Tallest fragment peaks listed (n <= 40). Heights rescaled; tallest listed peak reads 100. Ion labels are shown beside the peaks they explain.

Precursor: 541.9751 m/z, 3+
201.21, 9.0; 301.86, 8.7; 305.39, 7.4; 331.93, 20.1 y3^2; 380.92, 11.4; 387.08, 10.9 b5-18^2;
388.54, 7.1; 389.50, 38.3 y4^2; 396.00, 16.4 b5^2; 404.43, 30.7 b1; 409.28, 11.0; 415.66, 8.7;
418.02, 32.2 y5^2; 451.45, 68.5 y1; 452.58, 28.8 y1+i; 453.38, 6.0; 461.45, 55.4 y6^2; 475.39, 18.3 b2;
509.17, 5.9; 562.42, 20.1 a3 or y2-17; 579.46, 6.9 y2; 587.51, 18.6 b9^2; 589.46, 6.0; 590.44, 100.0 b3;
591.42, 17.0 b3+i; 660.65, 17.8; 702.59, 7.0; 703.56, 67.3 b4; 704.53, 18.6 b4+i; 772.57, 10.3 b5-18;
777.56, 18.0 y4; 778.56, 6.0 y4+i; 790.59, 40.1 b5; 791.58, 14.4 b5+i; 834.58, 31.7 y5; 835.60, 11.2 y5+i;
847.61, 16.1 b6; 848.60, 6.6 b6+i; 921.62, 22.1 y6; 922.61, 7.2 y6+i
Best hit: [+304.2054]-VADISGDT[-18.0106]QK[+304.2054]
How sure: more likely than not
Close rivals: [+304.2054]-VADISGD[-18.0106]TQK[+304.2054] [less likely]
Too few site-determining ions to place the modification firmly.
Source protein: Staphylococcal nuclease domain-containing protein 1 (Snd1, Q66X93)
Residues: 503-512
Neutral mass: 1622.903 Da

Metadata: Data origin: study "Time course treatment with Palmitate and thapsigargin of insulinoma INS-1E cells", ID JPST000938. Sample species: Rattus rattus. Peptides were produced with trypsin as the protease. Precursors were fragmented using CID; instrument: LTQ Orbitrap Velos. Fragment masses are of low resolution, good to about 0.5 m/z.